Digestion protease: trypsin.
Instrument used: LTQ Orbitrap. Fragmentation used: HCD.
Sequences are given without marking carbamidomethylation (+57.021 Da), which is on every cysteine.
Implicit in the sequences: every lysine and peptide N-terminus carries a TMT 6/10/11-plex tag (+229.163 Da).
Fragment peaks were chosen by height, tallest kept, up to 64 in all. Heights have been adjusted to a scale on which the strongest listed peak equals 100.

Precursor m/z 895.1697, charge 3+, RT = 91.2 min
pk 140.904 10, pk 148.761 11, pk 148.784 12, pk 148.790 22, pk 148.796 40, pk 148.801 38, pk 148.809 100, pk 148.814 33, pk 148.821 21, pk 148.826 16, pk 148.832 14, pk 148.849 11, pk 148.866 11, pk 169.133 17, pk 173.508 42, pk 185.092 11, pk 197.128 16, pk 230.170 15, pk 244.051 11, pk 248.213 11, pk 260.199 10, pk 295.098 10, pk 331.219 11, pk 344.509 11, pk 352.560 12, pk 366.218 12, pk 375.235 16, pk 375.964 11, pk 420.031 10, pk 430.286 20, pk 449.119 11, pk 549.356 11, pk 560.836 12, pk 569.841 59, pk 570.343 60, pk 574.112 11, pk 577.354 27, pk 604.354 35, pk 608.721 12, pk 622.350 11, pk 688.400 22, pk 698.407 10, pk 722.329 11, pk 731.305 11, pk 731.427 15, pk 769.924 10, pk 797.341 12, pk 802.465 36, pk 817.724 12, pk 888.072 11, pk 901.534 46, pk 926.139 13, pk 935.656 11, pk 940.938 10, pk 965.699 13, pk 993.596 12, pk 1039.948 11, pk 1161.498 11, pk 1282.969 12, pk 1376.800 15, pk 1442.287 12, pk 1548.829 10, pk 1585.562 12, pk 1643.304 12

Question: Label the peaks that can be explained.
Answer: y3 +SLR (375.235) | y8++ (569.841) | b1 +T (331.219) | b2 +V (430.286) | b3 +F (577.354) | b5 +PG (731.427) | b6 +A (802.465) | b7 +V (901.534) | y8-H2O++ (560.836) | y9-H3PO4++ (604.354) | y11-H3PO4++ (688.400) | a3 (549.356) | internal PKD (570.343) | tag ion (230.170)

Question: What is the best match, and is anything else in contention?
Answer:
1. TVFPGAVPVLPAS[Phospho]PPPKDSLR, confident, 99%

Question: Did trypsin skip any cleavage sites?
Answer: 1, namely after K17.

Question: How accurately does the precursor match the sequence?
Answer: Taking 895.1711 as the calculated m/z, the error equals -1.6 ppm.

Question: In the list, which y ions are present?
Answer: y3 and y8.

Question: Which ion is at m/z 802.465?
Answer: For m/z 802.465, the assignment is b6: the first 6 residues (TVFPGA), charge 1+.